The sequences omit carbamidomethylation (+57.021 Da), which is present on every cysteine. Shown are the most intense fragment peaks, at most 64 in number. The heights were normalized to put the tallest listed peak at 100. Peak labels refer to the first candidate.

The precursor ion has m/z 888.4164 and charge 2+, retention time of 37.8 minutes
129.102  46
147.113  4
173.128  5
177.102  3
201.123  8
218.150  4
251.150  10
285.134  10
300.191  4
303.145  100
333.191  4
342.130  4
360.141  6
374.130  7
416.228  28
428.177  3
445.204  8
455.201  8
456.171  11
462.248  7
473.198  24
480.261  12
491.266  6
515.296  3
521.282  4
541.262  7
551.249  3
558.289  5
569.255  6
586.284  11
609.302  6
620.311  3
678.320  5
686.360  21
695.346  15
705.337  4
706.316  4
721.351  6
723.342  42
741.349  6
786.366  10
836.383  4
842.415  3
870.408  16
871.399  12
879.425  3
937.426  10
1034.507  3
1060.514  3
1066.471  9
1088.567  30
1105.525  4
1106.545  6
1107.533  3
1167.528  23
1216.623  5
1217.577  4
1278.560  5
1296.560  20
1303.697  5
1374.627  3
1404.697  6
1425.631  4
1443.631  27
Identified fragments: y1 (147.113); y2 (218.150); y4 (491.266); y5 (620.311); y6 (721.351); y7 (836.383); y8 (937.426); y9 (1066.471); y10 (1167.528); y11 (1296.560); y12 (1443.631); y13++ (786.366); b3 (333.191); b4 (480.261); b5 (609.302); y1-H2O (129.102); y2-NH3 (201.123); y11-H2O (1278.560); y12-H2O (1425.631); b4-H2O (462.248); a2 (177.102); int ETE-H2O (342.130); int ETE (360.141)
Proposed sequence: GFKFETETDTECIAK (confidence 99%)
Modified residues: only the fixed ones; Elemental formula: C77H118N18O28S; Precursor error: +5.6 ppm; Bond coverage: 12 of 14; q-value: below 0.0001; Source protein: glutamine--fructose-6-phosphate transaminase (isomerizing) (SMACR_00314, A0A8S9A5X9); Neutral mass: 1774.818 Da

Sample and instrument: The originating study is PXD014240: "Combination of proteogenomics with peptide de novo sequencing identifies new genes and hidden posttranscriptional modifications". Organism(s): Sordaria macrospora. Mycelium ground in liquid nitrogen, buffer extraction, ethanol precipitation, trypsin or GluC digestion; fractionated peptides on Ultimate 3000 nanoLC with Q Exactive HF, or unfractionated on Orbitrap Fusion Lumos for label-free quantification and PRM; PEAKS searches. Recorded for this sample: strain: R19027 (wild type); genotype: wild type; genome: PRJNA391581; material: mycelium; time: 7 days; medium: BMM liquid medium; method: trypsin digestion, pH 8. The digestion used trypsin.